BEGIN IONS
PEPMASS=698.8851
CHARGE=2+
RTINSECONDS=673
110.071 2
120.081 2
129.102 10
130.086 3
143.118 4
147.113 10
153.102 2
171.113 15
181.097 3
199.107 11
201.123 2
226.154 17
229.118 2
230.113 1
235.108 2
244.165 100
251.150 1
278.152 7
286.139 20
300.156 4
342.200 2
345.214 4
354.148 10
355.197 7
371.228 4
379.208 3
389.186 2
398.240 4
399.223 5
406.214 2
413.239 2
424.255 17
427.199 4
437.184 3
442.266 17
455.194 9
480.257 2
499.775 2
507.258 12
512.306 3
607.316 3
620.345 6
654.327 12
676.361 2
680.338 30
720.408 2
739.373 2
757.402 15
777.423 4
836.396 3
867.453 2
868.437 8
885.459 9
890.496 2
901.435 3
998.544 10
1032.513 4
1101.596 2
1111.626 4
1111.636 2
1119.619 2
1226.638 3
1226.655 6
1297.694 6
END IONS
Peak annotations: 110.071 = H immonium; 129.102 = y1-18; 130.086 = y1-17; 143.118 = a2; 147.113 = y1; 153.102 = b2-18; 171.113 = b2; 278.152 = y2; 286.139 = b3; 300.156 = internal ADL; 342.200 = internal DLL; 371.228 = a4; 379.208 = y6(2+); 389.186 = y3-17; 399.223 = b4; 406.214 = y3; 413.239 = internal ADLL; 480.257 = internal QHIT; 499.775 = y8(2+); 507.258 = y4; 512.306 = b5; 620.345 = y5; 757.402 = y6; 777.423 = b7; 867.453 = y7-18; 868.437 = y7-17; 885.459 = y7; 998.544 = y8; 1101.596 = b10-18; 1111.626 = y9; 1119.619 = b10; 1226.655 = y10; 1297.694 = y11
Likeliest peptide: VADLLQHITQMK
ID confidence: very strong
Modified residues: none; Molecular formula: C61H105N17O18S; Theoretical neutral mass: 1395.7544 Da; Mass error: +0.9 ppm; Measured neutral mass: 1395.756 Da

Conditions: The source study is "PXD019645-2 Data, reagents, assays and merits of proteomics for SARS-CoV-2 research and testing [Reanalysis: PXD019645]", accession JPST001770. Proteins were proteolysed with trypsin. Run on Orbitrap Fusion Lumos.